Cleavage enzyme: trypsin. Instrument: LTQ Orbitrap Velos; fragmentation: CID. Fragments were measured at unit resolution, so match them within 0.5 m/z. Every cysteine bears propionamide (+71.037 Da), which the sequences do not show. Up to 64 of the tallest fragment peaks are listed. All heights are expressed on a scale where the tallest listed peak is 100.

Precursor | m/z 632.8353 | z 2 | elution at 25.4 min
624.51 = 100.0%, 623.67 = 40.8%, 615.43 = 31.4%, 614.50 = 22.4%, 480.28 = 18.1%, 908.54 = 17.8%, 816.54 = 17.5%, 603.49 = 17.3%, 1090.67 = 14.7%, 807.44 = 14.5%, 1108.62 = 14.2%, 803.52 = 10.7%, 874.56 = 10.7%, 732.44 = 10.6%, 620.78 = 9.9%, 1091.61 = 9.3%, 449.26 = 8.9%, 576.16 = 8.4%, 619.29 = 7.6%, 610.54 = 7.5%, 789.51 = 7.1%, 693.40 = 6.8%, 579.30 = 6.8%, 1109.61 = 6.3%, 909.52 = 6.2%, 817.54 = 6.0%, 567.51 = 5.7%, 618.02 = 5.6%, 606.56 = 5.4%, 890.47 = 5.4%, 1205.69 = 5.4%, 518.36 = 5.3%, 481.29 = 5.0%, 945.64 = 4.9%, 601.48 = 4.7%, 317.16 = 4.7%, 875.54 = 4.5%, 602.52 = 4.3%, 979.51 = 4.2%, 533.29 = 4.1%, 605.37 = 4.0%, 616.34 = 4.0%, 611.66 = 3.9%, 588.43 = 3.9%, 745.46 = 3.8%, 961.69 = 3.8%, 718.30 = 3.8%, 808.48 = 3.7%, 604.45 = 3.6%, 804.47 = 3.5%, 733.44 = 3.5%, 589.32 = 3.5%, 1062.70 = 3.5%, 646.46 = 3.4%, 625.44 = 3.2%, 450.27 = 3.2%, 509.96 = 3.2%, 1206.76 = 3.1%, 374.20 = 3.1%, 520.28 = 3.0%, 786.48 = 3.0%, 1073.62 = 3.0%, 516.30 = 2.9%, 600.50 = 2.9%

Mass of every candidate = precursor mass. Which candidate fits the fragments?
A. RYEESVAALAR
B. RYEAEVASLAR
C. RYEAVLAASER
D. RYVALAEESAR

Answer C: RYEAVLAASER. Matching the b and y ions to the spectrum gives 7 for A, 10 for B, 15 for C and 6 for D.

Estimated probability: 99%
Marked peaks: 374.20 y3-NH3, 449.26 b3, 450.27 b3 isotope, 516.30 y5-NH3, 520.28 b4, 533.29 y5, 619.29 b5, 623.67 p-H2O^2, 646.46 y6, 732.44 b6, 733.44 b6 isotope, 745.46 y7, 786.48 b7-NH3, 803.52 b7, 804.47 b7 isotope, 816.54 y8, 817.54 y8 isotope, 874.56 b8, 875.54 b8 isotope, 945.64 y9, 961.69 b9, 1073.62 b10-NH3, 1090.67 b10, 1108.62 y10, 1109.61 y10 isotope